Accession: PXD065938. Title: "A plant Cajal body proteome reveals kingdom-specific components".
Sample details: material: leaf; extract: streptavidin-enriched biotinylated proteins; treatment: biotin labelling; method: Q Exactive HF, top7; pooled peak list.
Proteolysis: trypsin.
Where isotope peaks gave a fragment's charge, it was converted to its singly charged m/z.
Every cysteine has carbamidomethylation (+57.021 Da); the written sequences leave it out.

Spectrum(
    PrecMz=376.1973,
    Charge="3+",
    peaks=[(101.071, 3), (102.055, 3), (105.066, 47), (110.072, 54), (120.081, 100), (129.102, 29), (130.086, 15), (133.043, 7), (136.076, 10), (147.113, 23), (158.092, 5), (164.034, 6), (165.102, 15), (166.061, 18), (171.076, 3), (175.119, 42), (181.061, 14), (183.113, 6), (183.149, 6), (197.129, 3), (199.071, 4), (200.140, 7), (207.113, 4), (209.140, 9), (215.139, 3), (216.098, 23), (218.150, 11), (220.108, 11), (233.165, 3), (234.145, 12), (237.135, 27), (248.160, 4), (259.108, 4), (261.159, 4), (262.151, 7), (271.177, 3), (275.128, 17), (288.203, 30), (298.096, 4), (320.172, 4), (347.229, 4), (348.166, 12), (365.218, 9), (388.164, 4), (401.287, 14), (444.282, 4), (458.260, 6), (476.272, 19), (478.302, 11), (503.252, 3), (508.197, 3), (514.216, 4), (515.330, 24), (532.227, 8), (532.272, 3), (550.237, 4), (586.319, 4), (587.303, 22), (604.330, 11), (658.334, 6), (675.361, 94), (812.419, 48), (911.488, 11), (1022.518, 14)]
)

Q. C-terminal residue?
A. R (arginine).

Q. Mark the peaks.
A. 175.119 [y1 +R], 288.203 [y2 +I], 401.287 [y3 +L], 515.330 [y4 +N], 675.361 [y5 +C], 812.419 [y6 +H], 911.488 [y7 +V], 216.098 [b2 +SQ], 158.092 [y1-NH3], 271.177 [y2-NH3], 658.334 [y5-NH3], 1022.518 [y8-NH3], 199.071 [b2-NH3], 388.164 [int(CNL)], 101.071 [immonium Q], 110.072 [immonium H], 133.043 [immonium C(cam)]

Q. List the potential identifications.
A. SQVHCNLIR
Confidence: confident
Other possibilities: -